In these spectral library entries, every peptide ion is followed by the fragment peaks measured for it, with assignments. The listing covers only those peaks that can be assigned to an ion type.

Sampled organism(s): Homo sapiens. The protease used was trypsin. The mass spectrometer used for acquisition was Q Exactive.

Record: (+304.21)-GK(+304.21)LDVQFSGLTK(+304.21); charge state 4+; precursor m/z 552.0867
101.071 9 Imm-Q
305.209 26 whole tag
397.768 19 b2++
451.315 61 y1+
454.310 11 b3++
511.823 100 b4++
561.358 24 b5++
625.388 46 b6++
Est. probability: 0.99

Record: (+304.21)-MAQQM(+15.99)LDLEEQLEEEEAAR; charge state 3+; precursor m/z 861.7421
101.071 27 Imm-Q
102.055 25 Imm-E
175.119 69 y1+
243.134 37 internal-LE
246.156 20 y2+
317.193 39 y3+
436.250 100 b1+
446.236 33 y4+
507.288 54 b2+
575.276 34 y5+
635.347 58 b3+
704.321 48 y6+
763.404 59 b4+
833.364 69 y7+
910.438 28 b5+
946.447 50 y8+
1138.549 29 b7+
Est. probability: 0.99

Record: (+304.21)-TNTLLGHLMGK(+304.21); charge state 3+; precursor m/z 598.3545
110.072 100 Imm-H
167.093 14 internal-GH-CO
195.089 7 internal-GH
223.156 7 internal-HL-CO
251.150 6 internal-HL
305.209 11 whole tag
308.171 5 internal-LGH
451.315 26 y1+
508.338 16 y2+
520.300 6 b2+
521.300 8 b7++
603.336 8 b3-H2O+
621.347 17 b3+
639.378 20 y3+
706.437 10 a4+
734.432 17 b4+
752.461 8 y4+
847.516 10 b5+
904.536 25 b6+
Est. probability: 0.99